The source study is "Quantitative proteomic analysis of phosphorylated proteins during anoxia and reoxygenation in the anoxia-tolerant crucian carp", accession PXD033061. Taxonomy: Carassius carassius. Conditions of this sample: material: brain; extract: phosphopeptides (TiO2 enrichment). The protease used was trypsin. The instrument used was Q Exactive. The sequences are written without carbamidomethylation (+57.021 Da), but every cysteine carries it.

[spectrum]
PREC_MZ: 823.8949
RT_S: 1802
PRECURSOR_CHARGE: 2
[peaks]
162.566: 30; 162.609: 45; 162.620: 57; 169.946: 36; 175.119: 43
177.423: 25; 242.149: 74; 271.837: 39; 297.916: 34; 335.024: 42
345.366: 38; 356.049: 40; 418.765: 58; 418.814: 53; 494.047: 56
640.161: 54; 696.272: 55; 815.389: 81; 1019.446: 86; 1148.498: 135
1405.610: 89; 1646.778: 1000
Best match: LQEKEDLCNLNDR
Chance of being right: 0.90
Mods: only the fixed ones | Monoisotopic mass: 1645.7730 Da | Mass error: +1.4 ppm | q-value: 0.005 | Protein: Lamin-A-like (LOC113116092, A0A6P6R2P3) | Neutral mass: 1645.775 Da
Peak identities: 175.119 -> y1, 242.149 -> b2, 815.389 -> prec-NH3^2, 1019.446 -> y8, 1148.498 -> y9, 1405.610 -> y11, 1646.778 -> prec